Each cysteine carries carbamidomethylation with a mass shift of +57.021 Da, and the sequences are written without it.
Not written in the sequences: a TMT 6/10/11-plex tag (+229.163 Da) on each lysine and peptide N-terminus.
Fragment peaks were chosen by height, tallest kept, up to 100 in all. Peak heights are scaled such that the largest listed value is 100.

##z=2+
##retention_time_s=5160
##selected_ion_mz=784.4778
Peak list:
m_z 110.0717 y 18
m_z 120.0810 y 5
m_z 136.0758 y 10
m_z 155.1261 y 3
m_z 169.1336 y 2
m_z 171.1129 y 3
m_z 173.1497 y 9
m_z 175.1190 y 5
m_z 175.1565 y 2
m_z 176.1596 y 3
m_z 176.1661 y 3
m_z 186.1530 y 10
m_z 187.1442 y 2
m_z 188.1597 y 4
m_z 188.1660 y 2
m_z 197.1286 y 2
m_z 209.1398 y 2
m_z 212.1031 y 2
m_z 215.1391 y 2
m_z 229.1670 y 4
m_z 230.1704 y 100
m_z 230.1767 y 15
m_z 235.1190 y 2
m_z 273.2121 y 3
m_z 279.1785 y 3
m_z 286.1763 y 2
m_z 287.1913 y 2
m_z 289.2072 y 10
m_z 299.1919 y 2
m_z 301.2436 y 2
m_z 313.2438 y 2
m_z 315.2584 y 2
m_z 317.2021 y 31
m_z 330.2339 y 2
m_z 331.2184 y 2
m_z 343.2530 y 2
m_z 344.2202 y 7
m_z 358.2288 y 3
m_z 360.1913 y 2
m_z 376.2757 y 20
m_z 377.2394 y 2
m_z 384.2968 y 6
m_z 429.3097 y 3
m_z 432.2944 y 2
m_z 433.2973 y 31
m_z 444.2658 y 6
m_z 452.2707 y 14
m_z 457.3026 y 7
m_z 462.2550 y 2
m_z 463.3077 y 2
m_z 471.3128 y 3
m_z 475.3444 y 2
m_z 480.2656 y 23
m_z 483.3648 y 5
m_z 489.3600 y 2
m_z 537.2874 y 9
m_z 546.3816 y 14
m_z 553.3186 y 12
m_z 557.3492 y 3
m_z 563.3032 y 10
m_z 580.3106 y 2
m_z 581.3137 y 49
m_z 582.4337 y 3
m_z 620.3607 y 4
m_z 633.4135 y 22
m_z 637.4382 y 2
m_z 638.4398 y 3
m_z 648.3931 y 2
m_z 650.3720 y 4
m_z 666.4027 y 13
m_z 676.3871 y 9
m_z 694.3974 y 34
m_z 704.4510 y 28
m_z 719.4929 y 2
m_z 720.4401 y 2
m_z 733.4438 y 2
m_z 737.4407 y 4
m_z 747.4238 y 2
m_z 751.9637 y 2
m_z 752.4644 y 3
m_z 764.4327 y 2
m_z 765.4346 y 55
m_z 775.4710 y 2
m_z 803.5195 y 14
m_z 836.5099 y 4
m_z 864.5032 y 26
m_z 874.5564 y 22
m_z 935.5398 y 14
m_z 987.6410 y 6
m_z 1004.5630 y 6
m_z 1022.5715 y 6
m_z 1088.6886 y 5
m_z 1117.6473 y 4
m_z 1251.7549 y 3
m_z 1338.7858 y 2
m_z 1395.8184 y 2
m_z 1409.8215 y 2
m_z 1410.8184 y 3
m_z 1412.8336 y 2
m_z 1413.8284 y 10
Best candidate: SYTIAVASLGK
Assignment confidence: 0.99
Molecular formula: C66[13C]8H124N14[15N]2O20
Theoretical neutral mass: 1566.9387 Da
Bond coverage: 10 of 10
Protein match: Alpha-galactosidase A (GLA, P06280)
Location: 364-374
Organism: Homo sapiens
Annotation: {"y1": 376.2757, "y2": 433.2973, "y3": 546.3816, "y4": 633.4135, "y5": 704.4510, "y6": 803.5195, "y7": 874.5564, "y8": 987.6410, "y9": 1088.6886, "y10": 1251.7549, "b1": 317.2021, "b2": 480.2656, "b3": 581.3137, "b4": 694.3974, "b5": 765.4346, "b6": 864.5032, "b7": 935.5398, "b8": 1022.5715, "b2-H2O": 462.2550, "b3-H2O": 563.3032, "b4-H2O": 676.3871, "b5-H2O": 747.4238, "b8-H2O": 1004.5630, "b9-H2O": 1117.6473, "a1": 289.2072, "a2": 452.2707, "a3": 553.3186, "a4": 666.4027, "a5": 737.4407, "a6": 836.5099, "precursor-H2O++": 775.4710, "int(AV)": 171.1129, "int(TI-CO)": 187.1442, "int(TI-H2O)": 197.1286, "int(TI)": 215.1391, "int(TIA)": 286.1763, "Y immonium": 136.0758, "tag ion": 230.1704}

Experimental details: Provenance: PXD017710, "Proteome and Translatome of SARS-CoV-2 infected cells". Derived from Homo sapiens. Sample details: run type: fraction series; material: cells; fraction: 7. Protein cleavage by trypsin. MS/MS on Q Exactive HF, fragmentation by HCD.